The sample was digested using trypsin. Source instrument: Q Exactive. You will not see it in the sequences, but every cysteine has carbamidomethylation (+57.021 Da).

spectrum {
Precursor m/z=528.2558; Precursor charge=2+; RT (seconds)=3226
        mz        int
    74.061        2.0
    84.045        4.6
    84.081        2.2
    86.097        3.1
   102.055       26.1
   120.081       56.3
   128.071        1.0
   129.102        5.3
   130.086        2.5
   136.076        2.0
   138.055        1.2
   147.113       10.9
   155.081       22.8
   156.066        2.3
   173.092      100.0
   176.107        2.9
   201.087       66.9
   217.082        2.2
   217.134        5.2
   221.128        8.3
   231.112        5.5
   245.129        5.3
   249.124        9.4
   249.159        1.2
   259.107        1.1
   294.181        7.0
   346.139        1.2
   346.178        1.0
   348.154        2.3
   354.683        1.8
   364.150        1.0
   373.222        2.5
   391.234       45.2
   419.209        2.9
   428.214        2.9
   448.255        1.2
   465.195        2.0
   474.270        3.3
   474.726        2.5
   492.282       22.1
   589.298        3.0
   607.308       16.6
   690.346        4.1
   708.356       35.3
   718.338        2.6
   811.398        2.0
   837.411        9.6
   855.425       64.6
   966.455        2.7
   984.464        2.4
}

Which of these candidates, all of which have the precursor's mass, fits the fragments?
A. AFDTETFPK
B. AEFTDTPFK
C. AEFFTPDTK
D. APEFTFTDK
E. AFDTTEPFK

B, that is, AEFTDTPFK.

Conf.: 0.99
What each peak is:
* 74.061 = immonium T
* 84.045 = immonium E-H2O
* 84.081 = immonium K-NH3
* 102.055 = immonium E
* 120.081 = immonium F
* 129.102 = y1-H2O
* 130.086 = y1-NH3
* 147.113 = y1
* 173.092 = a2
* 201.087 = b2
* 217.082 = internal TD
* 217.134 = internal PF-CO
* 221.128 = internal FT-CO
* 231.112 = internal FT-H2O
* 245.129 = internal PF
* 249.124 = internal FT
* 294.181 = y2
* 346.139 = internal FTD-H2O
* 346.178 = internal TPF
* 348.154 = b3
* 354.683 = y6++
* 364.150 = internal FTD
* 373.222 = y3-H2O
* 391.234 = y3
* 419.209 = y7-H2O++
* 428.214 = y7++
* 465.195 = internal FTDT
* 474.270 = y4-H2O
* 492.282 = y4
* 589.298 = y5-H2O
* 607.308 = y5
* 690.346 = y6-H2O
* 708.356 = y6
* 837.411 = y7-H2O
* 855.425 = y7
* 966.455 = y8-H2O
* 984.464 = y8